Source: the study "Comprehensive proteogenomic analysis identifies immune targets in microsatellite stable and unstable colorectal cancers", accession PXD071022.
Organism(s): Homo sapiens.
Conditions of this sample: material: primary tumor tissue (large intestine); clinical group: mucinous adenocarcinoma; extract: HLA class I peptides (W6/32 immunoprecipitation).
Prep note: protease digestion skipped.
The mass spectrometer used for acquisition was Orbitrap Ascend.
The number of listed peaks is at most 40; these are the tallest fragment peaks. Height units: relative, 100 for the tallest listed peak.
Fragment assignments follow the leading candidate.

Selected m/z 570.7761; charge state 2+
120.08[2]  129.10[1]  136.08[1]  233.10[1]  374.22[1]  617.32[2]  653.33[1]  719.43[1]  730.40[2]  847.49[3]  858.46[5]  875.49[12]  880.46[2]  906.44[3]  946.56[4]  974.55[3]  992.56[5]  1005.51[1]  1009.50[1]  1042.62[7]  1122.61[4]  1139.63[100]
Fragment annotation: [(653.33, "y5"), (880.46, "y7 +QV"), (1009.50, "y8 +E"), (233.10, "a2"), (120.08, "imm F")]
Possible peptides:
1. MEQVFEMKV	good
Modified residues: none | Chemical formula: C50H81N11O15S2 | Calculated monoisotopic mass: 1139.5355 Da | Precursor error: +1.9 ppm | Explained intensity: 4% | Backbone bonds with an ion: 3 of 8 | From protein: Septin-7 (SEPTIN7, Q16181) | Order not shown by the fragments: Q3-V4, F5-V9